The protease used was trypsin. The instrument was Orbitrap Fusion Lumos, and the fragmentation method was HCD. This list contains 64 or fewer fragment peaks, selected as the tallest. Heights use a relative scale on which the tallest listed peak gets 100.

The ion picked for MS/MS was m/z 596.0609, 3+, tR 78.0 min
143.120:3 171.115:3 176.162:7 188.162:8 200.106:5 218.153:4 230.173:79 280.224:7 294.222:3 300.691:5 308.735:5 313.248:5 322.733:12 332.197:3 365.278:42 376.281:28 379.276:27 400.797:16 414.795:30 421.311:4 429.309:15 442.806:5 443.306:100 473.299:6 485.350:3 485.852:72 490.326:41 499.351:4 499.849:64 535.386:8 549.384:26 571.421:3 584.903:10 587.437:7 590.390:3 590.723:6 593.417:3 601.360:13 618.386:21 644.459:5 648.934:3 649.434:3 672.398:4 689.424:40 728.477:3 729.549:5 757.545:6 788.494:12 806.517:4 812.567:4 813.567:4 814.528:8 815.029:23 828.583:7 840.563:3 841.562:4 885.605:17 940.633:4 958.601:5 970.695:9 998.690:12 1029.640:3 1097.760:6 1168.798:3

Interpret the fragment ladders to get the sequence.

The 3+ precursor at m/z 596.0609 corresponds to a neutral mass of 1785.161 Da.

y series read C-terminus first; origin at water plus a proton (19.018):
y1 376.281: +357.263 = K(+229.16)
y2 490.326: +114.045 = N
y3 618.386: +128.060 = Q
y4 689.424: +71.038 = A
y5 788.494: +99.070 = V
y7 958.601: +170.107 = possibly A + V, or G + L/I (order not shown)
y8 1029.640: +71.039 = A
Last y ion to whole peptide (MH+): 756.53 = a stretch of undetermined residues

b ladder, read from the N-terminal end, beginning with a proton (1.007):
b1 587.437: +586.430 = K(+229.16) with the terminal +229.16
b2 644.459: +57.022 = G
b3 757.545: +113.086 = L/I
b4 828.583: +71.038 = A
b5 885.605: +57.022 = G
b6 998.690: +113.085 = L/I
b7 1097.760: +99.070 = V
b8 1168.798: +71.038 = A
MH+ minus water minus the last b ion: 599.36 = a stretch of undetermined residues

Result: (+229.16)-K(+229.16)GLAGLVAQNK(+229.16), 1785.144 Da (calculated). These steps cannot tell L from I.

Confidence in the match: very strong
Marked peaks: 376.281 y1, 490.326 y2, 618.386 y3, 689.424 y4, 788.494 y5, 958.601 y7, 1029.640 y8, 587.437 b1, 294.222 b1++, 644.459 b2, 322.733 b2++, 757.545 b3, 379.276 b3++, 828.583 b4, 414.795 b4++, 885.605 b5, 443.306 b5++, 998.690 b6, 499.849 b6++, 1097.760 b7, 549.384 b7++, 1168.798 b8, 584.903 b8++, 648.934 b9++, 473.299 y2-NH3, 601.360 y3-NH3, 672.398 y4-NH3, 729.549 a3, 970.695 a6, 590.390 precursor-NH3+++, 143.120 int. GL-CO, 171.115 int. GL, 200.106 int. AQ, 230.173 tag ion, 590.723 precursor-NH3+++ isotope, 649.434 b9++ isotope